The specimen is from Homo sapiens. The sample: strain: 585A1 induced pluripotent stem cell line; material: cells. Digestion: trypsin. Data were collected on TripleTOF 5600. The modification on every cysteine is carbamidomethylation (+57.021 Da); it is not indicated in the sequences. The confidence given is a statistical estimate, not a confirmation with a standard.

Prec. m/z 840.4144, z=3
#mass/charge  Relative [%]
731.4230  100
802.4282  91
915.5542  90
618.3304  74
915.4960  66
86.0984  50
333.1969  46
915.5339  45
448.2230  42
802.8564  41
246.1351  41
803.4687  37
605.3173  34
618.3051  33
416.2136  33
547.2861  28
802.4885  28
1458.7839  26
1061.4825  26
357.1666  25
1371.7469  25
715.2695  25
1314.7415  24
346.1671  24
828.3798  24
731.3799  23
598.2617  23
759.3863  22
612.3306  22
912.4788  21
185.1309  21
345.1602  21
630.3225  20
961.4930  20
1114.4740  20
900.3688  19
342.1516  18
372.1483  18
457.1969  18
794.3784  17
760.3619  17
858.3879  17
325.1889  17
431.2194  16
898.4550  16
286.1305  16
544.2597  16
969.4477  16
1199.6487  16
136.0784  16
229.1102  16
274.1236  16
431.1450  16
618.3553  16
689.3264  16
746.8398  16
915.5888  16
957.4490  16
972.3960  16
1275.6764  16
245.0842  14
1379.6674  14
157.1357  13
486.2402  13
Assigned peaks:
y_7 731.4230
y_8 802.4282
y_6 618.3304
L/I immonium 86.0984
y_9 915.5339
y_4 448.2230
y_5 547.2861
y_15 1458.7839
b_10 1061.4825
y_14 1371.7469
a_7 731.3799
b_7 759.3863
b_6-H2O 612.3306
b_3 345.1602
b_6 630.3225
b_2 274.1236
Plausible peptides:
* CLAALTECAASGDGNILALAVDASR: 90%
Mods: only the fixed ones; Molecular formula: C103H175N31O38S2; Theoretical neutral mass: 2518.2156 Da; Share of listed intensity explained: 36%; Bond coverage: 12 of 24; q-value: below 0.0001; Species: Homo sapiens; Measured neutral mass: 2518.221 Da